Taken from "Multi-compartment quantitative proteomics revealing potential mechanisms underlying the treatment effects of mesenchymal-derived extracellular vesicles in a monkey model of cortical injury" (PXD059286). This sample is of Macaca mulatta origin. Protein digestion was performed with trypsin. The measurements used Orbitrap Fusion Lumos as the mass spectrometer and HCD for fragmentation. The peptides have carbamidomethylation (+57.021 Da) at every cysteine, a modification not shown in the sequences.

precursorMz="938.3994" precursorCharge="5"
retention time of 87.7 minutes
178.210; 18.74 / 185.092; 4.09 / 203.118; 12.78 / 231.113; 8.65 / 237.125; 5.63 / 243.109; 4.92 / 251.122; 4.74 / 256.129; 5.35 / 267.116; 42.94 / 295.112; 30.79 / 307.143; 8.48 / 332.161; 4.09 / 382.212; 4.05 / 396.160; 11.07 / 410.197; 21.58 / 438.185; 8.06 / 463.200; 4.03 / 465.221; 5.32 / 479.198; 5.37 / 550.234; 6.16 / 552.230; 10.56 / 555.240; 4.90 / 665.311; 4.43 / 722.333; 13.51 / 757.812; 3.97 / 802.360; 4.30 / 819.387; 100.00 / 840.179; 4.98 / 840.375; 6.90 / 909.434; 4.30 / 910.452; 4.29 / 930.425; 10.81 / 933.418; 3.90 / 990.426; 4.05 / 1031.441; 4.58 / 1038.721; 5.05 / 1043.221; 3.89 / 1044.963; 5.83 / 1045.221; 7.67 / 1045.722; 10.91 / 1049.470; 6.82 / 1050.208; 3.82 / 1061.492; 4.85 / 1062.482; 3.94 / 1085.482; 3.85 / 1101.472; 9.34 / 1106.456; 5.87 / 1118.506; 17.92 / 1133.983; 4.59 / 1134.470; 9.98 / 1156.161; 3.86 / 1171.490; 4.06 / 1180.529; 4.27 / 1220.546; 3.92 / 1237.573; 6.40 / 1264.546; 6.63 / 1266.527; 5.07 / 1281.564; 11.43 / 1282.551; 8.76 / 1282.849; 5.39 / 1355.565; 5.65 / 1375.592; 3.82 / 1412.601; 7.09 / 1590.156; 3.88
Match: M(+15.99)FTTAPDQVDKEDEDFQESNKMHSMNGFMYGNQPGLNMCK [0.90]
PTMs: oxidation on M1
Chemical formula: C196H295N53O69S6
Calculated monoisotopic mass: 4686.9528 Da
Precursor error: +1.7 ppm
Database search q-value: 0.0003
Neutral mass: 4686.961 Da
Order not fixed by the main ion series: M1-F2, T4-F28, N32-Q33, C39-K40
Ion assignments: 819.387: y7 | 267.116: a2 | 295.112: b2 | 410.197: y7++ | 1118.506: y10 | 722.333: y6 | 1281.564: y11 | 396.160: b3 | 930.425: y8-NH3 | 552.230: y4 | 1101.472: y10-NH3 | 231.113: b2-CH4SO | 307.143: y2 | 438.185: y3 | 1412.601: y12 | 1264.546: y11-NH3 | 550.234: b5-H2O | 1106.456: b19-H2O++ | 479.198: b4-H2O | 243.109: internal NQ | 555.240: internal PDQVD | 1061.492: y9 | 665.311: y5 | 802.360: y7-NH3 | 332.161: b3-CH4SO | 990.426: b9-NH3 | 382.212: internal PGLN